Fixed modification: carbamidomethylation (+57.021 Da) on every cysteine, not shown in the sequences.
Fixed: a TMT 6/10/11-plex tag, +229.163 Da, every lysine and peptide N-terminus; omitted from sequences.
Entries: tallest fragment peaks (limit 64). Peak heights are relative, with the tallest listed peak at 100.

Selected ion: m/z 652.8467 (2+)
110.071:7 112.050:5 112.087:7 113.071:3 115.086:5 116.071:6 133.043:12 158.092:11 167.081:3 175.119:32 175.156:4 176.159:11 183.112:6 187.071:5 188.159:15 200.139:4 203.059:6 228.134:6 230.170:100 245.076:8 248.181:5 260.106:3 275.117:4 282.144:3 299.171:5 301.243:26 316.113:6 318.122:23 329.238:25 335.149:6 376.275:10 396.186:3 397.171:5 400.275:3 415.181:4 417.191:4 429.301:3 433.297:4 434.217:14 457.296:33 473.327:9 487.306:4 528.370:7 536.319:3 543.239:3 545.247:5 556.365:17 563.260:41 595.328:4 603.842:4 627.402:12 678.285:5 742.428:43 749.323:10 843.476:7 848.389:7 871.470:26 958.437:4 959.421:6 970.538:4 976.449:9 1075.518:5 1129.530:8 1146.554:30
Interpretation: VQVADEVCR, probability 99%
Molecular formula: C51[13C]4H94N15[15N]O18S; Precursor mass error: +2.4 ppm; Share of listed intensity explained: 75%; Bond coverage: 8 of 8; From protein: Destrin (DSTN, P60981); Residues: 5-13; Protein's organism: Homo sapiens; Measured neutral mass: 1303.679 Da; Cleavage: one end was not made by the enzyme; Order not shown by the fragments: none
Fragment ions:
Imm-R-NH3 112.087
Imm-C(cam) 133.043
y(1)-NH3 158.092
y(1) 175.119
internal AD 187.071
internal QV-CO 200.139
internal QV 228.134
cleaved tag 230.170
internal DE 245.076
internal VC 260.106
internal QVA 299.171
a(1) 301.243
internal ADE 316.113
y(2)-NH3 318.122
b(1) 329.238
y(2) 335.149
internal VADE 415.181
y(3)-NH3 417.191
a(2) 429.301
y(3) 434.217
b(2) 457.296
a(3) 528.370
y(4)-H2O 545.247
b(3) 556.365
y(4) 563.260
b(4) 627.402
y(5) 678.285
b(5) 742.428
y(6) 749.323
a(6) 843.476
y(7) 848.389
b(6) 871.470
y(8)-H2O 958.437
y(8)-NH3 959.421
b(7) 970.538
y(8) 976.449

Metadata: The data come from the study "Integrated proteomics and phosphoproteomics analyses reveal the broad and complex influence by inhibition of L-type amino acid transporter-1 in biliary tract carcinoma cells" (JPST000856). The sample analysed here came from Homo sapiens. The sample: strain: KKU-100; material: biliary tract cancer cells; extract: IMAC phosphopeptide enrichment. The protease here was trypsin. These spectra were measured on Q Exactive.